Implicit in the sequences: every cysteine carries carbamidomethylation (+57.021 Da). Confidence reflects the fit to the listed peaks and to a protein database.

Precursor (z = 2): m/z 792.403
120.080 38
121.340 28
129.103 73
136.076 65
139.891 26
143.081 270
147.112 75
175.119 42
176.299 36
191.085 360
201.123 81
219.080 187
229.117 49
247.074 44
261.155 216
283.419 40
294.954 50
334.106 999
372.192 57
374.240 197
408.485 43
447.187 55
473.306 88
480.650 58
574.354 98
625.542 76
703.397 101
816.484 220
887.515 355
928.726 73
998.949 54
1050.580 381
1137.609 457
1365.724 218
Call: SMDLSYALETVLNK
Estimated probability: 99%
Modified residues: none | Bond coverage: 12 of 13 | Source protein: Protein AAR2 homolog (AAR2, Q9Y312) | Protein positions: 229-242 | Species: Homo sapiens | Measured neutral mass: 1582.791 Da | Stretches of unproven order: S1-M2
Peak labels:
m/z 129.103: y1-H2O
m/z 136.076: Y immonium
m/z 147.112: y1
m/z 191.085: a2
m/z 201.123: internal LS
m/z 219.080: b2
m/z 229.117: internal DL
m/z 247.074: internal MD
m/z 261.155: y2
m/z 334.106: b3
m/z 374.240: y3
m/z 447.187: b4
m/z 473.306: y4
m/z 574.354: y5
m/z 703.397: y6
m/z 816.484: y7
m/z 887.515: y8
m/z 1050.580: y9
m/z 1137.609: y10
m/z 1365.724: y12

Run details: organism=Homo sapiens. Fragment ions were generated by HCD.